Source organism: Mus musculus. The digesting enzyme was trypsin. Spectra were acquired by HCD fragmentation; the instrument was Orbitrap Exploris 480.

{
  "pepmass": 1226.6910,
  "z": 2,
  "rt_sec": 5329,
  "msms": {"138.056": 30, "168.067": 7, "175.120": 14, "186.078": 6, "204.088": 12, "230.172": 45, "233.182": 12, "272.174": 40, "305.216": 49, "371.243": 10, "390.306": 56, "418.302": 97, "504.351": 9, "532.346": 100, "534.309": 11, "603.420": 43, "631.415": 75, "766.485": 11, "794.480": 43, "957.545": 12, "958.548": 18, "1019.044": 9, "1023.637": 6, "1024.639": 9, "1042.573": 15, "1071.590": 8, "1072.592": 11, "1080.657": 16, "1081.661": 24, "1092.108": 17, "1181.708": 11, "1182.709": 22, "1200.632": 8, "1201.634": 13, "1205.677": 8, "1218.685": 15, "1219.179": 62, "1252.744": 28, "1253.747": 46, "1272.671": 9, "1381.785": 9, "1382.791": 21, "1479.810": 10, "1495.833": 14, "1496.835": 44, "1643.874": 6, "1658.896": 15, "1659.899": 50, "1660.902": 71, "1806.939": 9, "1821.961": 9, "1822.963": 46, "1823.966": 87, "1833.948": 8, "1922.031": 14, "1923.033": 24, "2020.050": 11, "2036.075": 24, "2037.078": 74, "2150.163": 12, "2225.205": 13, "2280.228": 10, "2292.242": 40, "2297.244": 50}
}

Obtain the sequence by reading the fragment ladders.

Precursor record: m/z 1226.6910 | charge 2+ | neutral mass 2451.367 Da.

y ions read from the C-terminal end; the starting point is water plus a proton (19.018):
y1 175.120: +156.102 = R
y2 272.174: +97.054 = P
y3 371.243: +99.069 = V
y4 534.309: +163.066 = Y
y6 1023.637: +489.328 = a gap consistent with G + K(+304.21)
y7 1080.657: +57.020 = G
y8 1181.708: +101.051 = T
y9 1252.744: +71.036 = A
y10 1381.785: +129.041 = E
y11 1495.833: +114.048 = N
y12 1658.896: +163.063 = Y
y13 1821.961: +163.065 = Y
From the end of the y ladder to the whole peptide (MH+): 630.41 = an unread stretch

Beginning at a proton (1.007), read the b ions from the N-terminus:
b1 418.302: +417.295 = L/I with the terminal +304.21
b2 532.346: +114.044 = N
b3 631.415: +99.069 = V
b4 794.480: +163.065 = Y
b5 957.545: +163.065 = Y
b6 1071.590: +114.045 = N
b7 1200.632: +129.042 = E

Result: [TMTpro]-LNVYYNEATG[gap 489.328]YVPR, incomplete where a mass is shown. Any L could be I.

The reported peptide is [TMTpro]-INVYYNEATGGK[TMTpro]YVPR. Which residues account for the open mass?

GK[TMTpro] accounts for the 489.328 gap (calc. 489.324).
Total: 2451.341 Da calculated, 2451.367 Da from the precursor.

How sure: confident
What each peak is: 175.12: y1; 272.17: y2; 371.24: y3; 534.31: y4; 1023.64: y6; 1080.66: y7; 1181.71: y8; 1252.74: y9; 1381.79: y10; 1495.83: y11; 1658.90: y12; 1821.96: y13; 418.30: b1; 532.35: b2; 631.42: b3; 794.48: b4; 957.55: b5; 1071.59: b6; 1200.63: b7; 390.31: a1; 504.35: a2; 603.42: a3; 766.49: a4; 305.22: whole tag